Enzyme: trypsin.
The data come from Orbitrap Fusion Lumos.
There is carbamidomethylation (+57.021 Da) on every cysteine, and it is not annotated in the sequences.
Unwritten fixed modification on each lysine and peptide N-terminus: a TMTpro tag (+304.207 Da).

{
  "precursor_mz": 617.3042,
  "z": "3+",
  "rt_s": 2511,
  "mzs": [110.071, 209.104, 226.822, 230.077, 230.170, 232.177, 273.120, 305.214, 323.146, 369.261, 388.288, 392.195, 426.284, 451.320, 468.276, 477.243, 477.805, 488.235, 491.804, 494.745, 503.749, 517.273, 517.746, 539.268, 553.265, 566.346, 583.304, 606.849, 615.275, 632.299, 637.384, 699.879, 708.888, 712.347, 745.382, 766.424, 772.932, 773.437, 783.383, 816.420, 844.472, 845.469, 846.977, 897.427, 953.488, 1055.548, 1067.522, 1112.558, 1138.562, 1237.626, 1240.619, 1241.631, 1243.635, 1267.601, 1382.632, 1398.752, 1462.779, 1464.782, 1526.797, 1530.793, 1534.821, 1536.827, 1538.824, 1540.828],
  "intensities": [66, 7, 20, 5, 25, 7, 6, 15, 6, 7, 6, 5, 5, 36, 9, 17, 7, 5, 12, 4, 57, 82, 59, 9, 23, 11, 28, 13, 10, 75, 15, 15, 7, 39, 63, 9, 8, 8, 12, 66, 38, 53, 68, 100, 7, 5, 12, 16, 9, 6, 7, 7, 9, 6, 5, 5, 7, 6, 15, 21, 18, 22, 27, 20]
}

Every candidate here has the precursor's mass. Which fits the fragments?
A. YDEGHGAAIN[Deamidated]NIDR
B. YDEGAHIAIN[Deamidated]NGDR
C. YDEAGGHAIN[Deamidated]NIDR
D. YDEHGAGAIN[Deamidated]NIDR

YDEAGGHAIN[Deamidated]NIDR, labeled C.

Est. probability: 0.98
Fragment matches: 517.27 -> y4; 632.30 -> y5; 745.38 -> y6; 816.42 -> y7; 477.24 -> y8^2; 1067.52 -> y10; 1138.56 -> y11; 1267.60 -> y12; 1382.63 -> y13; 468.28 -> b1; 583.30 -> b2; 712.35 -> b3; 783.38 -> b4; 897.43 -> b6; 517.75 -> b7^2; 553.27 -> b8^2; 273.12 -> y2-17; 615.28 -> y5-17; 209.10 -> int. HA; 230.08 -> int. N[Deamidated]N; 323.15 -> int. AGGH; 110.07 -> imm H; 305.21 -> intact tag